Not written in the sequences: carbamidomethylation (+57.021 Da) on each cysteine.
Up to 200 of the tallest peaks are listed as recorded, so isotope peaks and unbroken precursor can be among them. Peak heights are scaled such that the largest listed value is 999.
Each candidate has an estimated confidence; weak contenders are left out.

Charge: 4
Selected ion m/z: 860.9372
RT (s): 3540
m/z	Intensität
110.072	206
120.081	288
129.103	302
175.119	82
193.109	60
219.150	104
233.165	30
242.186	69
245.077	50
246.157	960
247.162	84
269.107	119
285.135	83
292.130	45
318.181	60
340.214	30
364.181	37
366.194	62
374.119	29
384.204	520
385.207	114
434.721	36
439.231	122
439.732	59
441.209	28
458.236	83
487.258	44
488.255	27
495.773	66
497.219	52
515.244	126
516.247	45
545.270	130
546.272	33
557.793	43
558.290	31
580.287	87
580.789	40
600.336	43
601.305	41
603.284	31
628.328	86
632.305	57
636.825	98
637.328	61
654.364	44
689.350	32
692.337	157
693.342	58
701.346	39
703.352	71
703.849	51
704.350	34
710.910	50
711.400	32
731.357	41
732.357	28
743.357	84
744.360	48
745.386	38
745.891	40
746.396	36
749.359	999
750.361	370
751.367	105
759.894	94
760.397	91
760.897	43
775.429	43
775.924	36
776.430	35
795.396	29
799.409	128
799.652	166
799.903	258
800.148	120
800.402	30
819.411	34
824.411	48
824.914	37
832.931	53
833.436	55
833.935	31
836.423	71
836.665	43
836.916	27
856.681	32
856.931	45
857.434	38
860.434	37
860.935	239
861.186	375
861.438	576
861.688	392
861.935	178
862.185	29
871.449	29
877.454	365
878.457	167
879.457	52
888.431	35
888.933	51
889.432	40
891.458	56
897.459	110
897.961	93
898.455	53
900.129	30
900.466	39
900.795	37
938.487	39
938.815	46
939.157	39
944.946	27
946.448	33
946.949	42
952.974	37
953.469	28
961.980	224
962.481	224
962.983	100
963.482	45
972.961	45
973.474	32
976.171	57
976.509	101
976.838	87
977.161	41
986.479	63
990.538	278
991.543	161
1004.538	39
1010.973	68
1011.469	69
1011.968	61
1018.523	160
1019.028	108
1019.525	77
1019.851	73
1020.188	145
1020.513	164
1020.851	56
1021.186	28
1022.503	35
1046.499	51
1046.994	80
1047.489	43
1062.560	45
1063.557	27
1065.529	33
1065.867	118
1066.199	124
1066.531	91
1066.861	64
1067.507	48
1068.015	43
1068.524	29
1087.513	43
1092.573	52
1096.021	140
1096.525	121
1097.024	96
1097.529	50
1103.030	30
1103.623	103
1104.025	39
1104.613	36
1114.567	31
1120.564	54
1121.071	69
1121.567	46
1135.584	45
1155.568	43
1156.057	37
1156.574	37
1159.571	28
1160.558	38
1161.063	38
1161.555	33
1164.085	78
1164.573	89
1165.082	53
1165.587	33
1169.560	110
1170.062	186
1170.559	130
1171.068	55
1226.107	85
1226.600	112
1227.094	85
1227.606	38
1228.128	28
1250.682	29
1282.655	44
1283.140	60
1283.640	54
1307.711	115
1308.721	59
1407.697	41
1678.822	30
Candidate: VFHMLDKDKSGFIEEDELGFILKGFSPDAR
ID confidence: very high
Modifications: none | Monoisotopic mass: 3439.7122 Da | Mass error: +2.2 ppm | Explained intensity: 77% | Bond coverage: 26 of 29 | From protein: Parvalbumin alpha (PVALB, P20472) | Location: 47-76 | Protein's organism: Homo sapiens | Observed mass: 3439.720 Da
Interpreted peaks:
110.07: immonium H
120.08: immonium F
175.12: y1
219.15: a2
242.19: int(LK)
245.08: int(ED)
246.16: y2
247.16: y2 13C
269.11: int(HM)
285.14: int(FH)
292.13: int(SGF)
318.18: int(GFI)
366.19: b3-H2O
374.12: int(EED)
384.20: b3
385.21: b3 13C
439.23: y8^2+
439.73: y8^2+ 13C
441.21: y4-NH3
458.24: y4
487.26: y9-NH3^2+
488.26: int(MLDK)
495.77: y9^2+
497.22: int(HMLD)
515.24: b4
516.25: b4 13C
545.27: y5
546.27: y5 13C
557.79: b9^2+
558.29: b9^2+ 13C
600.34: a5
601.31: b10^2+
628.33: b5
654.36: y12^2+
692.34: y6
693.34: y6 13C
703.35: b12^2+
703.85: b12^2+ 13C
704.35: b12^2+ 13C2
710.91: y13^2+
743.36: b6
744.36: b6 13C
749.36: y7
750.36: y7 13C
751.37: y7 13C2
759.89: b13^2+
760.40: b13^2+ 13C
760.90: b13^2+ 13C2
775.43: y14^2+
775.92: y14^2+ 13C
776.43: y14^2+ 13C2
824.41: b14^2+
824.91: b14^2+ 13C
832.93: y15^2+
833.44: y15^2+ 13C
833.94: y15^2+ 13C2
856.68: prec-NH3^4+
856.93: prec-NH3^4+ 13C
860.94: prec^4+
861.19: prec^4+ 13C
861.44: prec^4+ 13C2
861.69: prec^4+ 13C3
871.45: b7
877.45: y8
878.46: y8 13C
879.46: y8 13C2
888.93: b15^2+
889.43: b15^2+ 13C
897.46: y16^2+
897.96: y16^2+ 13C
898.46: y16^2+ 13C2
900.13: y24^3+
900.47: y24^3+ 13C
900.80: y24^3+ 13C2
946.45: b16^2+
946.95: b16^2+ 13C
952.97: y17-H2O^2+
953.47: y17-H2O^2+ 13C
961.98: y17^2+
962.48: y17^2+ 13C
962.98: y17^2+ 13C2
963.48: y17^2+ 13C3
976.17: y26^3+
976.51: y26^3+ 13C
976.84: y26^3+ 13C2
986.48: b8
990.54: y9
991.54: y9 13C
1010.97: b17^2+
1011.47: b17^2+ 13C
1011.97: b17^2+ 13C2
1018.52: y18^2+
1019.03: y18^2+ 13C
1019.53: y18^2+ 13C2
1065.53: y28^3+
1065.87: b28^3+
1066.20: b28^3+ 13C
1066.53: b28^3+ 13C2
1066.86: b28^3+ 13C3
1067.51: b18^2+
1068.02: b18^2+ 13C
1068.52: b18^2+ 13C2
1087.51: b19-NH3^2+
1096.02: b19^2+
1096.53: b19^2+ 13C
1097.02: b19^2+ 13C2
1097.53: b19^2+ 13C3
1103.62: y10
1114.57: b9
1120.56: y20^2+
1121.07: y20^2+ 13C
1121.57: y20^2+ 13C2
1155.57: y21-NH3^2+
1160.56: b20-H2O^2+
1161.06: b20-H2O^2+ 13C
1161.56: b20-H2O^2+ 13C2
1164.09: y21^2+
1169.56: b20^2+
1170.06: b20^2+ 13C
1170.56: b20^2+ 13C2
1171.07: b20^2+ 13C3
1226.11: b21^2+
1226.60: b21^2+ 13C
1227.09: b21^2+ 13C2
1227.61: b21^2+ 13C3
1228.13: y22^2+
1250.68: y11
1282.66: b22^2+
1307.71: y12
1308.72: y12 13C

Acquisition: Biological source: Homo sapiens. Peptides were produced with trypsin as the protease. Fragmented by HCD.